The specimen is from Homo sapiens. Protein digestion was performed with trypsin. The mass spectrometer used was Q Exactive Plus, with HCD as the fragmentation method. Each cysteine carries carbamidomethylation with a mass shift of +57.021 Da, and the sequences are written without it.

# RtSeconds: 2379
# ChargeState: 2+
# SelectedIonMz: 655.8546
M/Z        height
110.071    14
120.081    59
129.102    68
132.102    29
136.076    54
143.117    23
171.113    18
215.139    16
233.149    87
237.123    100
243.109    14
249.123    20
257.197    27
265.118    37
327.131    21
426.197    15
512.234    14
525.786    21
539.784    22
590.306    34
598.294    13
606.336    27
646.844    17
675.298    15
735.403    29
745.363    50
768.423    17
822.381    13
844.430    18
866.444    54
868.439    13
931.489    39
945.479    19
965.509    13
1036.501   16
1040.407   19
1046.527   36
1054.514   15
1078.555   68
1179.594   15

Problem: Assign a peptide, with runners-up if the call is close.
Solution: KKPLDGEYFTL
Estimated confidence: secure, 99%

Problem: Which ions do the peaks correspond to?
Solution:
120.081	immonium F
132.102	y(1)
136.076	immonium Y
215.139	y(2)-H2O
233.149	y(2)
249.123	int. FT
257.197	b(2)
512.234	int. PLDGE
539.784	b(9)++
590.306	b(10)++
646.844	prec-H2O++
675.298	int. PLDGEY
768.423	b(7)
931.489	b(8)
1036.501	y(9)-H2O
1054.514	y(9)
1078.555	b(9)
1179.594	b(10)